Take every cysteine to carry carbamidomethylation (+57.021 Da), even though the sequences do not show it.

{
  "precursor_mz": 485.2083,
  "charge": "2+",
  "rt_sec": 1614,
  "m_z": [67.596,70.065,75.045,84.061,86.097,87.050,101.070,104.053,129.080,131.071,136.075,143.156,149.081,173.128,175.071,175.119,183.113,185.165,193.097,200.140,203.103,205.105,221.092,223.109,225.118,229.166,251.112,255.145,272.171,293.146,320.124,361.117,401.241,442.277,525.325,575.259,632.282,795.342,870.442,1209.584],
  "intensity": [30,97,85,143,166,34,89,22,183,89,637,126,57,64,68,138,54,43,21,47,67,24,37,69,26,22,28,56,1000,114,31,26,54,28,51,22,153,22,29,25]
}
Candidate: SSYGGMDPR, 99%
Bonds covered: 5 of 8
Protein match: HMA domain-containing protein (LOC112286822, A0A2K1K2L6)
Protein positions: 350-358
Observed mass: 968.402 Da
Fragment assignments: immonium P = 70.065, immonium M = 104.053, immonium Y = 136.075, b2+ = 175.071, y1+ = 175.119, int. YG-CO = 193.097, int. YG = 221.092, y4-NH3++ = 251.112, y2-NH3+ = 255.145, y2+ = 272.171, b3-H2O+ = 320.124, int. GGMD = 361.117, y5+ = 575.259, y6+ = 632.282, y7+ = 795.342

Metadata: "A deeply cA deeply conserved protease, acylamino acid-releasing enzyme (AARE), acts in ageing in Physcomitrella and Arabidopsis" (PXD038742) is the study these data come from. Recorded for this sample: organism: Physcomitrella patens. Proteolysis was carried out with trypsin. The spectra were recorded on Q Exactive.